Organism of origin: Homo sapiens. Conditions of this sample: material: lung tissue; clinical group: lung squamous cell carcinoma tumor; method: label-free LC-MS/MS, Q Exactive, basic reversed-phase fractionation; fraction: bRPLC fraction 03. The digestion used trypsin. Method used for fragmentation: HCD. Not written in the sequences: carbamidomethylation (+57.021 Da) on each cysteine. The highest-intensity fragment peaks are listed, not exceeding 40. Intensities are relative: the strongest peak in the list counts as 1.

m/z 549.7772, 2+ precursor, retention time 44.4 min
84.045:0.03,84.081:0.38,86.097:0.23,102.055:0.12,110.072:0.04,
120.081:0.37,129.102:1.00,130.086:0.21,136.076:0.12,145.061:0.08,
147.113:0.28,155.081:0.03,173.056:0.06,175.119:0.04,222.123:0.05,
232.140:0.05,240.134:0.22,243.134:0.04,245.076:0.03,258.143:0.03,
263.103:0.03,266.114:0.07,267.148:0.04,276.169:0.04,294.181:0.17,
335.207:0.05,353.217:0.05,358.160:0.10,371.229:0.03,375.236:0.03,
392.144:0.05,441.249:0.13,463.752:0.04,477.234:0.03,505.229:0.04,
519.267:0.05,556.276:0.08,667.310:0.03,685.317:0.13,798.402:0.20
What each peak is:
84.045 → imm. E-H2O
84.081 → imm. K-NH3
86.097 → imm. L/I
102.055 → imm. E
120.081 → imm. F
129.102 → y1-H2O
130.086 → y1-NH3
145.061 → a1
147.113 → y1
173.056 → b1
243.134 → int. LE
245.076 → int. ED
263.103 → int. DF
276.169 → y2-H2O
294.181 → y2
353.217 → int. KLE-H2O
358.160 → int. LED
371.229 → int. KLE
392.144 → int. EDF
441.249 → y3
463.752 → y7++
505.229 → int. LEDF
556.276 → y4
667.310 → y5-H2O
685.317 → y5
798.402 → y6
Candidates, best first:
  [Carbamyl]-EKLEDFFK (0.99)
Mods: carbamylation on the N-terminus
Chemical formula: C51H75N11O16
Theoretical neutral mass: 1097.5393 Da
Explained intensity: 82%
Cleavages seen: 7 of 7
Organism: Homo sapiens
Order taken from the database: none